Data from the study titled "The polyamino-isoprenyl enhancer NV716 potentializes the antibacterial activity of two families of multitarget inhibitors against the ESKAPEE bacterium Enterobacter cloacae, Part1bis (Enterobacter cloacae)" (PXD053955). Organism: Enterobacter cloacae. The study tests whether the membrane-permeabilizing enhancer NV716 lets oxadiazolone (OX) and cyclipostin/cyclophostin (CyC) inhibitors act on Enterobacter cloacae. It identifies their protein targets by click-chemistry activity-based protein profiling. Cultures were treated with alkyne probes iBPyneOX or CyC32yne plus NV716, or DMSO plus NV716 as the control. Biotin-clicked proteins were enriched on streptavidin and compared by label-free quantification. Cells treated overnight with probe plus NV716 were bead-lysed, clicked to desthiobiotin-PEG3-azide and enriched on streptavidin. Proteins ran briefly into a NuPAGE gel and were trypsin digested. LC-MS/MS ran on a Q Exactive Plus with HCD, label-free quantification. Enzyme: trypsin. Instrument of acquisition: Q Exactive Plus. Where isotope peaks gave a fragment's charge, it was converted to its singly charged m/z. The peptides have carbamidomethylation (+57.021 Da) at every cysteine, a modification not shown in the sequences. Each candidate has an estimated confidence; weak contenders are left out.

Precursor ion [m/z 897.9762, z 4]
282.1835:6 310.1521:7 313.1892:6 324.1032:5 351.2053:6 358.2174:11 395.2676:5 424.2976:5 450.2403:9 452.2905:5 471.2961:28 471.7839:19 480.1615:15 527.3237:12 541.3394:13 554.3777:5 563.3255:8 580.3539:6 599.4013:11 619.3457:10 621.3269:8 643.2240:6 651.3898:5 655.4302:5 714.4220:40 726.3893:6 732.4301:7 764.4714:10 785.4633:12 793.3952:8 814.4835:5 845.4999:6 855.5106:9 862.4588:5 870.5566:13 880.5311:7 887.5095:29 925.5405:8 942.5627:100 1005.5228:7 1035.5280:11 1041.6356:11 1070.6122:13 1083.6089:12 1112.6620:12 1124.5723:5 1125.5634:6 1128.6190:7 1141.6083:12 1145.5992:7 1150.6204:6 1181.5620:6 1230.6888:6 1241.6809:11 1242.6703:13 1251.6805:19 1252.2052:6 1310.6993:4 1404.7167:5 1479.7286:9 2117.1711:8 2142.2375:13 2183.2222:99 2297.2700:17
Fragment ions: 282.1835: internal-PIA | 313.1892: b3 | 324.1032: internal-YC | 395.2676: internal-PIAL | 450.2403: b5-17 | 471.7839: y7(2+) | 480.1615: internal-CGFD | 563.3255: b6-17 | 580.3539: b6 | 619.3457: y4 | 651.3898: b7 | 732.4301: y5 | 764.4714: b8 | 845.4999: y6 | 925.5405: y7-17 | 942.5627: y7 | 1041.6356: y8 | 1083.6089: y19-17(2+) | 1242.6703: y22-18(2+) | 1251.6805: y22(2+) | 1404.7167: y24-17(2+) | 2183.2222: y19
Suggested sequence: LAQGPIALYCGFDPTADSLHLGHLVPLLCLK[Carbamyl]R
Confidence in the match: 35%